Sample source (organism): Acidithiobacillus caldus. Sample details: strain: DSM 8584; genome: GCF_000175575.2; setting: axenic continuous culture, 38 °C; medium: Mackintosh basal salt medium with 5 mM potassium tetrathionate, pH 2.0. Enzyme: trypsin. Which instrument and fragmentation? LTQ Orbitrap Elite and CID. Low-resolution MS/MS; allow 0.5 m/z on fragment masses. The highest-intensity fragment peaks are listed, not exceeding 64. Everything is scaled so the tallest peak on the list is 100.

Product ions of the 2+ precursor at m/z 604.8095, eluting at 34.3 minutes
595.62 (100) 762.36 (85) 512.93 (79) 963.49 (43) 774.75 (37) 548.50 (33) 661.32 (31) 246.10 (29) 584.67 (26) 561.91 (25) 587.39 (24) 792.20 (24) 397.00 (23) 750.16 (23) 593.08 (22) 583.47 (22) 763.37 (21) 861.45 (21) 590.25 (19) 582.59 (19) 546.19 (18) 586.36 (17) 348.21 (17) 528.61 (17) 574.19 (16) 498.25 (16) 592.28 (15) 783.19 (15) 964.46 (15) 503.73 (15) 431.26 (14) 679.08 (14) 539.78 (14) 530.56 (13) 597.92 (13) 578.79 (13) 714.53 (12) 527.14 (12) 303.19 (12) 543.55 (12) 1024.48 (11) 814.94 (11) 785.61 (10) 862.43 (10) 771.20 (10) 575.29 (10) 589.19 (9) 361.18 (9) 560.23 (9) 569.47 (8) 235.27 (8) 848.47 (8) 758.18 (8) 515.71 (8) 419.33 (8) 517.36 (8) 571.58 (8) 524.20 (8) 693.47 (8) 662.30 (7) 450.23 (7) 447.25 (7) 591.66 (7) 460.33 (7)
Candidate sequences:
1. LAYVTYHDAR	firm
Modified residues: none | Elemental formula: C55H81N15O16 | Monoisotopic mass: 1207.5986 Da | Bonds covered: 8 of 9 | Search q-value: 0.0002 | Observed mass: 1207.604 Da | Order taken from the database: A9-R10
Peak annotations:
595.62 (100) [precursor-H2O++] 762.36 (85) [y6+] 512.93 (79) [y8++] 963.49 (43) [b8+] 774.75 (37) [?] 548.50 (33) [y9++] 661.32 (31) [y5+] 246.10 (29) [y2+] 584.67 (26) [?] 561.91 (25) [?] 587.39 (24) [?] 792.20 (24) [?] 397.00 (23) [?] 750.16 (23) [?] 593.08 (22) [?] 583.47 (22) [?] 763.37 (21) [y6+ isotope] 861.45 (21) [y7+] 590.25 (19) [?] 582.59 (19) [?] 546.19 (18) [?] 586.36 (17) [?] 348.21 (17) [b3+] 528.61 (17) [?] 574.19 (16) [?] 498.25 (16) [y4+] 592.28 (15) [?] 783.19 (15) [?] 964.46 (15) [b8+ isotope] 503.73 (15) [?] 431.26 (14) [y7++] 679.08 (14) [?] 539.78 (14) [?] 530.56 (13) [?] 597.92 (13) [?] 578.79 (13) [?] 714.53 (12) [?] 527.14 (12) [?] 303.19 (12) [?] 543.55 (12) [?] 1024.48 (11) [y8+] 814.94 (11) [?] 785.61 (10) [?] 862.43 (10) [y7+ isotope] 771.20 (10) [?] 575.29 (10) [?] 589.19 (9) [?] 361.18 (9) [y3+] 560.23 (9) [?] 569.47 (8) [?] 235.27 (8) [?] 848.47 (8) [b7+] 758.18 (8) [?] 515.71 (8) [?] 419.33 (8) [a4+] 517.36 (8) [?] 571.58 (8) [?] 524.20 (8) [?] 693.47 (8) [b6-H2O+] 662.30 (7) [y5+ isotope] 450.23 (7) [?] 447.25 (7) [b4+] 591.66 (7) [?] 460.33 (7) [?]